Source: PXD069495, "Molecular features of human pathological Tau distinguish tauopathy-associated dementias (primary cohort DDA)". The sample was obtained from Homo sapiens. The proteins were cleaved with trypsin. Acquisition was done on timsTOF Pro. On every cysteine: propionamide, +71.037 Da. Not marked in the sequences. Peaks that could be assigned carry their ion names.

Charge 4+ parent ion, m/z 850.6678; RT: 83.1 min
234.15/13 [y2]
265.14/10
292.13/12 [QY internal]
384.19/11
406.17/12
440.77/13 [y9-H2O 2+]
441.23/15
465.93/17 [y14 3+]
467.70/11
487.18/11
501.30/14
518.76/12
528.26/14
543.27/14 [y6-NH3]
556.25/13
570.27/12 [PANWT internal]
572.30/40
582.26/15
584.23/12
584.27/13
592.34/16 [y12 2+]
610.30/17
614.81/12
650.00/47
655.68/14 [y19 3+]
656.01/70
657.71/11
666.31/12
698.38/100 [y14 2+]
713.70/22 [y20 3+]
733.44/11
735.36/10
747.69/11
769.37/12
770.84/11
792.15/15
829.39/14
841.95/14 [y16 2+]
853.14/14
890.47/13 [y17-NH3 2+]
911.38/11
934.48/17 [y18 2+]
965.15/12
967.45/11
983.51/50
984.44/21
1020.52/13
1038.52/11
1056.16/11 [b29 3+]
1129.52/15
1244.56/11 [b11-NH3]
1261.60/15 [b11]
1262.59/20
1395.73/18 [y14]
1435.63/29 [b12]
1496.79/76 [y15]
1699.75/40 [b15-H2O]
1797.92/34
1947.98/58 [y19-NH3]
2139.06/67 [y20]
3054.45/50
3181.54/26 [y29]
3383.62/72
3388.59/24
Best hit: AFQYVETHGEVCPANWTPDSPTIKPSPAASK
How sure: fairly high, 90%
Elemental formula: C152H227N39O48S | Theoretical neutral mass: 3398.6241 Da | Mass error: +5.3 ppm | Share of listed intensity explained: 43% | Source protein: Thioredoxin-dependent peroxide reductase, mitochondrial (PRDX3, P30048) | Location: 218-248 | Species: Homo sapiens | Order not fixed by the main ion series: A1-F2, Q3-V11, A14-N15, P18-D19, S20-A29, S30-K31